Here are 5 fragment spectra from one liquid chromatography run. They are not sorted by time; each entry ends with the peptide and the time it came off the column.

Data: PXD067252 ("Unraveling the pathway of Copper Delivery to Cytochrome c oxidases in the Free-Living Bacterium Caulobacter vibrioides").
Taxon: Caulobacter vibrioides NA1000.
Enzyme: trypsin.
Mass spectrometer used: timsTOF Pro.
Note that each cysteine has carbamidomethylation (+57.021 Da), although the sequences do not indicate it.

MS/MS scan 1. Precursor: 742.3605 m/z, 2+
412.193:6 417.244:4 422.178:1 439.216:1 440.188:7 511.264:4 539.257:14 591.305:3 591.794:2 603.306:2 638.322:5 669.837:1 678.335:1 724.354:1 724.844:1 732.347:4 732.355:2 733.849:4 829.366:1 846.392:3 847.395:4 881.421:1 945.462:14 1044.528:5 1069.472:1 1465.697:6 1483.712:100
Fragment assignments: 417.244 -> y3, 603.306 -> y5, 732.355 -> y6, 846.392 -> y7, 945.462 -> y8, 1044.528 -> y9, 591.305 -> y10^2+, 678.335 -> y12^2+, 440.188 -> b5, 539.257 -> b6, 638.322 -> b7, 881.421 -> b9, 829.366 -> y7-17, 422.178 -> b5-18, 412.193 -> a5, 511.264 -> a6, 733.849 -> prec-17^2+, 1483.712 -> prec, 847.395 -> y7 isotope
Candidate sequences:
#1 AGSSHVVNEADLER (99%)
tR = 23.4 min

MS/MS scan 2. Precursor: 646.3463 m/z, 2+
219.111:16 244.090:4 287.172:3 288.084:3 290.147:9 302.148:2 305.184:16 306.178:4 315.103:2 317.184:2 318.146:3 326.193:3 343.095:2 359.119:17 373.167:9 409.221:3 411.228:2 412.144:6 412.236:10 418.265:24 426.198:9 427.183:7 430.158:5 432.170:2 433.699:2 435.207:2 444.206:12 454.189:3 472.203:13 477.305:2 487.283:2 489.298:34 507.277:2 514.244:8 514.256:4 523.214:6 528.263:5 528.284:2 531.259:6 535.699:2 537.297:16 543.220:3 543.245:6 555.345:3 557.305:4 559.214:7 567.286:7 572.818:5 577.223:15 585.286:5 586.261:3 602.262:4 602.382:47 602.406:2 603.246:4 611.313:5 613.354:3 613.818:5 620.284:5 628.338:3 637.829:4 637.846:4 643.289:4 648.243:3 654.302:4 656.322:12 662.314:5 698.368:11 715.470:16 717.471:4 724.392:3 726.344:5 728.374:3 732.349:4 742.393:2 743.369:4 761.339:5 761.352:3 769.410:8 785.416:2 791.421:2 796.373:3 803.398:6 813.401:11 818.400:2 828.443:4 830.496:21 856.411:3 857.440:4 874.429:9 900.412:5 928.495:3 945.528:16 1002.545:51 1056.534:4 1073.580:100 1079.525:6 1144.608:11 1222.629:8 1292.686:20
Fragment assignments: 305.184 -> y3, 418.265 -> y4, 489.298 -> y5, 602.382 -> y6, 715.470 -> y7, 830.496 -> y8, 945.528 -> y9, 1002.545 -> y10, 1073.580 -> y11, 537.297 -> y11^2+, 1144.608 -> y12, 572.818 -> y12^2+, 219.111 -> b2, 290.147 -> b3, 577.223 -> b6, 803.398 -> b8, 874.429 -> b9, 287.172 -> y3-18, 928.495 -> y9-17, 528.284 -> y11-18^2+, 559.214 -> b6-18, 856.411 -> b9-18, 1056.534 -> b11-18, 637.829 -> prec-17^2+, 244.090 -> internal AGD, 288.084 -> internal GDD, 359.119 -> internal AGDD
Candidate sequences:
#1 FAAGDDILALSAK (99%)
tR = 38.5 min

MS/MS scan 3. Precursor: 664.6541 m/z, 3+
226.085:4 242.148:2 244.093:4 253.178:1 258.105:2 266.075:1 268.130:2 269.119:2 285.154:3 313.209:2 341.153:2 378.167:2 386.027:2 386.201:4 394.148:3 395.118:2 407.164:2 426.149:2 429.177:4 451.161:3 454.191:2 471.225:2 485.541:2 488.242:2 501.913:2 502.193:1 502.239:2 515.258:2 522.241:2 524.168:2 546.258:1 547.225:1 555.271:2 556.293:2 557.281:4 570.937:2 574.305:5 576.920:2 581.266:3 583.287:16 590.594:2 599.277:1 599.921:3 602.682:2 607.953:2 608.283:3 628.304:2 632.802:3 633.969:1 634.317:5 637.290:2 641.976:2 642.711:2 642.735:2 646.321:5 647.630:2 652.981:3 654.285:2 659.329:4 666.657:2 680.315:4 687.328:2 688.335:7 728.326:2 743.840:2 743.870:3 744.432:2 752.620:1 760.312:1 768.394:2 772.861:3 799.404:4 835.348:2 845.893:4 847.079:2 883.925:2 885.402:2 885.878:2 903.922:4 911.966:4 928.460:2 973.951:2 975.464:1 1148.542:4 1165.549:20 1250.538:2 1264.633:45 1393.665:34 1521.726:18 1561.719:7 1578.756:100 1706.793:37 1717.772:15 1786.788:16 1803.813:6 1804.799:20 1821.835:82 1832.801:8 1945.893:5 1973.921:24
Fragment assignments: 574.305 -> y4, 1165.549 -> y9, 583.287 -> y9^2+, 1264.633 -> y10, 1393.665 -> y11, 1521.726 -> y12, 1578.756 -> y13, 1821.835 -> y15, 607.953 -> y15^3+, 285.154 -> b3, 471.225 -> b5, 599.277 -> b6, 728.326 -> b7, 313.209 -> y2-18, 556.293 -> y4-18, 557.281 -> y4-17, 799.404 -> y6-17, 928.460 -> y7-17, 546.258 -> y8-17^2+, 1148.542 -> y9-17, 688.335 -> y11-18^2+, 1561.719 -> y13-17, 845.893 -> y14-17^2+, 1803.813 -> y15-18, 1804.799 -> y15-17, 268.130 -> b3-17, 454.191 -> b5-17, 581.266 -> b6-18, 244.093 -> internal NE, 608.283 -> y15^3+ isotope
Candidate sequences:
#1 GLNEGQQ[Deamidated]VGYELEQDRR (98%)
tR = 28.8 min

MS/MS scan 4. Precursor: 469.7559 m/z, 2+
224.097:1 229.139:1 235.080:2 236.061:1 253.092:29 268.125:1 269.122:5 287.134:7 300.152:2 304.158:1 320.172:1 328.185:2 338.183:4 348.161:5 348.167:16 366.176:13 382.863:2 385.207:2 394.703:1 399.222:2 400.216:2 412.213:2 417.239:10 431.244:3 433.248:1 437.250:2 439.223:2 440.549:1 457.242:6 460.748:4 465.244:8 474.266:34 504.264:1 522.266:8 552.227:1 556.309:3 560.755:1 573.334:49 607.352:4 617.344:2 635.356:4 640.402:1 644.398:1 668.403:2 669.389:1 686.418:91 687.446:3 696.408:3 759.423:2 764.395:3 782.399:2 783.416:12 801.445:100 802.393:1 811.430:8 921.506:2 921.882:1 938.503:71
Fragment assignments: 304.158 -> y2, 474.266 -> y4, 573.334 -> y5, 686.418 -> y6, 801.445 -> y7, 253.092 -> b2, 366.176 -> b3, 465.244 -> b4, 522.266 -> b5, 635.356 -> b6, 764.395 -> b7, 287.134 -> y2-17, 400.216 -> y3-17, 457.242 -> y4-17, 556.309 -> y5-17, 668.403 -> y6-18, 669.389 -> y6-17, 235.080 -> b2-18, 348.167 -> b3-18, 617.344 -> b6-18, 338.183 -> a3, 437.250 -> a4, 607.352 -> a6, 460.748 -> prec-18^2+, 938.503 -> prec, 300.152 -> internal GIE, 328.185 -> internal DLV, 385.207 -> internal DLVG, 399.222 -> internal VGIE
Candidate sequences:
#1 HDLVGIER (99%)
tR = 28.5 min

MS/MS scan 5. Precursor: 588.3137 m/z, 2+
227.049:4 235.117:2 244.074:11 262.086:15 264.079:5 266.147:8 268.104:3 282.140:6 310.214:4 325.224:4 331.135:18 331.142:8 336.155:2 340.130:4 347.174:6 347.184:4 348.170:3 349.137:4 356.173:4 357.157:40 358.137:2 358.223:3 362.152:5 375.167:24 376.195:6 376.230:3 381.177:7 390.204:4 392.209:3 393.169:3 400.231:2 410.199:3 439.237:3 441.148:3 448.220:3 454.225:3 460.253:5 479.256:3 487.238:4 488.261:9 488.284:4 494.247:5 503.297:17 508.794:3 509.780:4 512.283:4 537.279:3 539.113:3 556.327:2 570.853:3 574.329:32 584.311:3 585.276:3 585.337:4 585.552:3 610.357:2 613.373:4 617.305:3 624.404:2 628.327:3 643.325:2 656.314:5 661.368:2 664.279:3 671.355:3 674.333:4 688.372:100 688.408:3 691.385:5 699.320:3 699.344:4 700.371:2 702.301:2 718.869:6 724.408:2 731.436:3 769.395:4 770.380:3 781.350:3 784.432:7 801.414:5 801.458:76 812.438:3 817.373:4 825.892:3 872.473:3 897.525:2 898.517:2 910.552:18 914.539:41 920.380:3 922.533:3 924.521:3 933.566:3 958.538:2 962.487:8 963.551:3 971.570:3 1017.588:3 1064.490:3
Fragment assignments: 390.204 -> y3, 503.297 -> y4, 574.329 -> y5, 688.372 -> y6, 801.458 -> y7, 914.539 -> y8, 262.086 -> b2, 375.167 -> b3, 488.261 -> b4, 556.327 -> y5-18, 671.355 -> y6-17, 784.432 -> y7-17, 897.525 -> y8-17, 244.074 -> b2-18, 357.157 -> b3-18, 585.276 -> b5-17, 656.314 -> b6-17, 769.395 -> b7-17, 347.174 -> a3
Candidate sequences:
#1 CTLINALQSR (99%)
tR = 41.2 min